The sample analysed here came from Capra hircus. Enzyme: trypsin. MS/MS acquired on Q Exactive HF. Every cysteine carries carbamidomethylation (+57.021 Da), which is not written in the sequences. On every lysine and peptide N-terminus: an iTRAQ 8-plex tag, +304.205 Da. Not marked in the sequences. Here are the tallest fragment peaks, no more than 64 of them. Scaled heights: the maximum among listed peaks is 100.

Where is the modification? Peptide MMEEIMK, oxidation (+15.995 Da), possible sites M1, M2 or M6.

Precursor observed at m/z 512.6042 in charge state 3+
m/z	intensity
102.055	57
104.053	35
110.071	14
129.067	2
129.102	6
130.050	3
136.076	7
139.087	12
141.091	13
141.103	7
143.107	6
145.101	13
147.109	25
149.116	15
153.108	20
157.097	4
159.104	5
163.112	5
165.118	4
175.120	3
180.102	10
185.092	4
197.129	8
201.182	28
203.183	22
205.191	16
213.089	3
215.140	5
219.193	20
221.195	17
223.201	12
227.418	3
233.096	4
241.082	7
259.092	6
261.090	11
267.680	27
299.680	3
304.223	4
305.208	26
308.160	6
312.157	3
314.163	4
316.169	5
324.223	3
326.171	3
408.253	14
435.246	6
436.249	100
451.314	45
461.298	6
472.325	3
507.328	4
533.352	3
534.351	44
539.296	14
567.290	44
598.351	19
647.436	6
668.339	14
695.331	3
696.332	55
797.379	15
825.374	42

The position is M6, as in MMEEIM(ox)K. b2 at 567.290, b3 at 696.332 and b4 at 825.374 can be explained by M6 but not by M2. Putting the modification on M6 matches b1 at 436.249, b2 at 567.290 and b3 at 696.332; putting it on M1 does not.

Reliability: secure, 98%
Assigned peaks: 102.06: immonium E | 104.05: immonium M | 233.10: int(ME-CO) | 241.08: int(EE-H2O) | 259.09: int(EE) | 261.09: int(ME) | 267.68: y2-CH4SO(2+) | 299.68: y2(2+) | 305.21: intact tag | 408.25: a1 | 436.25: b1 | 451.31: y1 | 534.35: y2-CH4SO | 539.30: a2 | 567.29: b2 | 598.35: y2 | 647.44: y3-CH4SO | 668.34: a3 | 696.33: b3 | 797.38: a4 | 825.37: b4